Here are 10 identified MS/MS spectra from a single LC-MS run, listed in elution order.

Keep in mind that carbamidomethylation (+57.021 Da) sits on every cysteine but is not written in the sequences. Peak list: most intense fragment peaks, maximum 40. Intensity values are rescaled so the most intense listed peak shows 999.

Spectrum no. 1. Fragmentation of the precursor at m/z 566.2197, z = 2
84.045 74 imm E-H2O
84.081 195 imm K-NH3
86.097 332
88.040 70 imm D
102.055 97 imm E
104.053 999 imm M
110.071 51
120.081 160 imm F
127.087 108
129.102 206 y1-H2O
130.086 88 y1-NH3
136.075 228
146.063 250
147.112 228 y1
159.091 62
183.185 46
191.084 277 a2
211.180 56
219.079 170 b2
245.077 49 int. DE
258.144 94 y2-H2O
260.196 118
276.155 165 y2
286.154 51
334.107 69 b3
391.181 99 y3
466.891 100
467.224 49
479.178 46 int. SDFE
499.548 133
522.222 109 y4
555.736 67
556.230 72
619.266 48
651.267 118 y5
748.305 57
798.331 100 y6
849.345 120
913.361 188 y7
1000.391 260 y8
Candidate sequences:
1) MSDFEMDEK [99%]
Mass error: -1.0 ppm; Matched intensity: 66%; Species: Homo sapiens; Order taken from the database: none

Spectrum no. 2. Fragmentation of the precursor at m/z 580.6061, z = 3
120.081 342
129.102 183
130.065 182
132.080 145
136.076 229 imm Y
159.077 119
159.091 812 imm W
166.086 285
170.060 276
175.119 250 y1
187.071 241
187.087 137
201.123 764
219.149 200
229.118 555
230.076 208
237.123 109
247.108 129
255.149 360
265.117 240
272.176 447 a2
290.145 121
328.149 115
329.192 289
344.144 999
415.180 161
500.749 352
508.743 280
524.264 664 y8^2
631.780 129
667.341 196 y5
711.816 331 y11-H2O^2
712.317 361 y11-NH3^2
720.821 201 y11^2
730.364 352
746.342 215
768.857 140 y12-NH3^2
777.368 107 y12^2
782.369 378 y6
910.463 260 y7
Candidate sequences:
1) WLYDN(deam)HKDESYLR [99%]
Mass error: +0.8 ppm; Matched intensity: 37%; Species: Homo sapiens; Order taken from the database: Y3-N5, E9-L12

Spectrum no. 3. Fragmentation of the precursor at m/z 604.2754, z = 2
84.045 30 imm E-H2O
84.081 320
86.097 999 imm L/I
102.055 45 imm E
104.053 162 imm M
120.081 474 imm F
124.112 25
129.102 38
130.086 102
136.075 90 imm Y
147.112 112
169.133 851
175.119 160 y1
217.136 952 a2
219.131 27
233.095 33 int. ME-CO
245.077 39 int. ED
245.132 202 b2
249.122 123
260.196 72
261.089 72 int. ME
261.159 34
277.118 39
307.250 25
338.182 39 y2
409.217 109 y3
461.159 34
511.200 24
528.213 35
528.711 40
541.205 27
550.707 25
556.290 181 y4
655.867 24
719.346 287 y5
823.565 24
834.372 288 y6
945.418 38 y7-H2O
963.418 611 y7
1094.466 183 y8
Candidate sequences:
1) IMEDYFAYR [99%]
Mass error: -1.4 ppm; Matched intensity: 71%; Species: Homo sapiens; Order taken from the database: none

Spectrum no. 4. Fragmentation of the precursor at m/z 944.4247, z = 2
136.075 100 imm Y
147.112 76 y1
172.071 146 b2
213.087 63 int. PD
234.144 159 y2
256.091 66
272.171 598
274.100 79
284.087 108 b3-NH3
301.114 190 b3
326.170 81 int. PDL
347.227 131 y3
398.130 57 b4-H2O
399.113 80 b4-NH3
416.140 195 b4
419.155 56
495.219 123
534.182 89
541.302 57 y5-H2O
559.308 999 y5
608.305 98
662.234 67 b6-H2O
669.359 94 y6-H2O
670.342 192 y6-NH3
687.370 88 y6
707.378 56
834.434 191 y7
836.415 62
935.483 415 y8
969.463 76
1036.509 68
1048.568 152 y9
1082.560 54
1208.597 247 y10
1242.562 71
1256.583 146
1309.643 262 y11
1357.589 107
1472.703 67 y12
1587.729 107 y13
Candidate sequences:
1) NGEDYTCITFQPDLSK [99%]
Mass error: -0.4 ppm; Matched intensity: 71%; Species: Homo sapiens; Order taken from the database: N1-G2, P12-D13

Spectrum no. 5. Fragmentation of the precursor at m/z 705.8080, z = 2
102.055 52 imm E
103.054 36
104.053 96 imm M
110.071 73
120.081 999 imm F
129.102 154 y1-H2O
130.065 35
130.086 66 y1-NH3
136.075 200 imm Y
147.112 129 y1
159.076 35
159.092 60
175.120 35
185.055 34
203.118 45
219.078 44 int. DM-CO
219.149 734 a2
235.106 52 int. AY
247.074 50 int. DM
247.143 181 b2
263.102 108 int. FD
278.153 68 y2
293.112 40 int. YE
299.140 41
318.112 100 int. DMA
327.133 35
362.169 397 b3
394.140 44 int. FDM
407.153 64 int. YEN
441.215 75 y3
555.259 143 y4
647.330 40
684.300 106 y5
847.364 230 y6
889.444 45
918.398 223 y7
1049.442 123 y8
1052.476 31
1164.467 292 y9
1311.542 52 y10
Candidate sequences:
1) VFDMAYENYMK [99%]
Mass error: +1.3 ppm; Matched intensity: 90%; Species: Homo sapiens; Order taken from the database: none

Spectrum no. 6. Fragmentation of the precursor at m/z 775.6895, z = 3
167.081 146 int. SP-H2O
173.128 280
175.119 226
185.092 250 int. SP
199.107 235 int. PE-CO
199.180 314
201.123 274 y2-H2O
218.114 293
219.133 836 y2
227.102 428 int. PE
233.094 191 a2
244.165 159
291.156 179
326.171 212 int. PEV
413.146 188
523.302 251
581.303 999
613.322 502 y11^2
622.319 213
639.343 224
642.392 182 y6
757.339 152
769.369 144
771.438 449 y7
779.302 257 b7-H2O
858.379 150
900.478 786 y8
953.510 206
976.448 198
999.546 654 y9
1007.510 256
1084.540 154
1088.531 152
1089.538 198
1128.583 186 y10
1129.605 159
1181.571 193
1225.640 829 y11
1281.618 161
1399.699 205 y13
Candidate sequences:
1) EMSTSNFESSPEVEERPAVSL [90%]
Mass error: -0.5 ppm; Matched intensity: 55%; Species: Homo sapiens; Order taken from the database: E1-E8, R16-V19, S20-L21

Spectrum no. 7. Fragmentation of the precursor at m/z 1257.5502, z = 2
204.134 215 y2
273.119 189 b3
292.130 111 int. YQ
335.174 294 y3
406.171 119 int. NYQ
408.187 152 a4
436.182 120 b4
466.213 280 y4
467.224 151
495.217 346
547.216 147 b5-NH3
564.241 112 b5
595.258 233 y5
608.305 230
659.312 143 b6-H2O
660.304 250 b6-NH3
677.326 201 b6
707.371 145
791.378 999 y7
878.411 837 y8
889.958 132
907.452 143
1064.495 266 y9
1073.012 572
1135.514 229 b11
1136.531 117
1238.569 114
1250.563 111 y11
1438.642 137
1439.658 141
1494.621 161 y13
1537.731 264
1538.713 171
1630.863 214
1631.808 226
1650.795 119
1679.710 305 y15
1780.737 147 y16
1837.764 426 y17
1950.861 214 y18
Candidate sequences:
1) GTNYQLGTGQDEDAWSPVEMMGK [99%]
Mass error: +0.8 ppm; Matched intensity: 66%; Species: Homo sapiens; Order taken from the database: G1-N3, G9-Q10, D13-A14, P17-V18, G22-K23

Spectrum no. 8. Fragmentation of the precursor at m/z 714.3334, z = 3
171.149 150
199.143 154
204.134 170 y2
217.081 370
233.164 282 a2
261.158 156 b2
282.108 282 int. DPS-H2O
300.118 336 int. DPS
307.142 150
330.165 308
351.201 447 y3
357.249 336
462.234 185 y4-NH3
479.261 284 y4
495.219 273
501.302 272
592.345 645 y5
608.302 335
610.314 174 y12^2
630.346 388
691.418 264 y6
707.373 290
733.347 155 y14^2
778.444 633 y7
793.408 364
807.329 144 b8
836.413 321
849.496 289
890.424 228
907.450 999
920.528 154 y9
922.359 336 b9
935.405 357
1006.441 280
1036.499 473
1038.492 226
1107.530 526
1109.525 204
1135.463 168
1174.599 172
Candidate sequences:
1) FLDDGAGMDPSDAASVIQFGK [99%]
Mass error: +0.0 ppm; Matched intensity: 38%; Species: Homo sapiens; Order taken from the database: F1-L2, D3-G7, P10-D12, G20-K21

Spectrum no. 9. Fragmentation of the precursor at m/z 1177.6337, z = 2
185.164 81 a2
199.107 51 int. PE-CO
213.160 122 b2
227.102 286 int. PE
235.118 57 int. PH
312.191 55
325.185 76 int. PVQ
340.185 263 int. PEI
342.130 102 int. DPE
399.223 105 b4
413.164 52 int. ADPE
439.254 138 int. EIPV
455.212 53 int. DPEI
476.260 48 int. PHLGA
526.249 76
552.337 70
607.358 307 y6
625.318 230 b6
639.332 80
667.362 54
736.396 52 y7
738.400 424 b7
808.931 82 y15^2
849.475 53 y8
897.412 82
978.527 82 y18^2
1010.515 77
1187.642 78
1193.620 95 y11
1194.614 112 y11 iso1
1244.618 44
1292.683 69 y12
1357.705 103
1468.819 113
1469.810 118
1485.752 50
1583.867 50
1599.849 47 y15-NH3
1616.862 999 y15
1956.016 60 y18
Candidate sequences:
1) VLADPEIPVQVTQDIEPHLGAL [90%]
Mass error: -0.0 ppm; Matched intensity: 79%; Species: Homo sapiens; Order taken from the database: V1-L2, A3-D4, P5-E6, P8-Q10, T12-D14, P17-L22

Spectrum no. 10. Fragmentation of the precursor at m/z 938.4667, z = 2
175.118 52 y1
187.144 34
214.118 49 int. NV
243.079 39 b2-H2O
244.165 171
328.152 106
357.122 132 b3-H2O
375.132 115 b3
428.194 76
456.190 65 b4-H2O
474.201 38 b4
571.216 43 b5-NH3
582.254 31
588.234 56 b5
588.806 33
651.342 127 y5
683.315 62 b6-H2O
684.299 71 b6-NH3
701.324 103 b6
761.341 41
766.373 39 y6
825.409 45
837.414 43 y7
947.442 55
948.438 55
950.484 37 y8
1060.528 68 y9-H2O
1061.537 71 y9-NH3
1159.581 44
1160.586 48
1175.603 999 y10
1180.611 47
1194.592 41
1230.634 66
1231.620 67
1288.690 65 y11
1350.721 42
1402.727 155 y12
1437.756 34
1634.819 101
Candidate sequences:
1) EMNVNIPQLADSLFER [99%]
Mass error: -0.4 ppm; Matched intensity: 68%; Species: Homo sapiens; Order taken from the database: E1-N3, P7-Q8, S12-E15

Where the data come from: The origin of the sample is Homo sapiens. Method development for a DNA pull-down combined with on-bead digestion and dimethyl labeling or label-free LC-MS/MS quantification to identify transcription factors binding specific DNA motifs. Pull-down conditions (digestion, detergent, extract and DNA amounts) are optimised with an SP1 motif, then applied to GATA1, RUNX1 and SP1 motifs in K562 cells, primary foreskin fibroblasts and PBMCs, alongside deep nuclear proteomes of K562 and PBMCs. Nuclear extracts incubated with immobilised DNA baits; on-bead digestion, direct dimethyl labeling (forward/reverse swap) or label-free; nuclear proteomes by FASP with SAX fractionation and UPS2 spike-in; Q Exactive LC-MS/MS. Conditions of this sample: strain: K562; treatment: none (nuclear proteome); extract: nuclear extract, FASP digest; method: label-free, SAX fractionation; fraction: SAX pH 3. The method of fragmentation was HCD.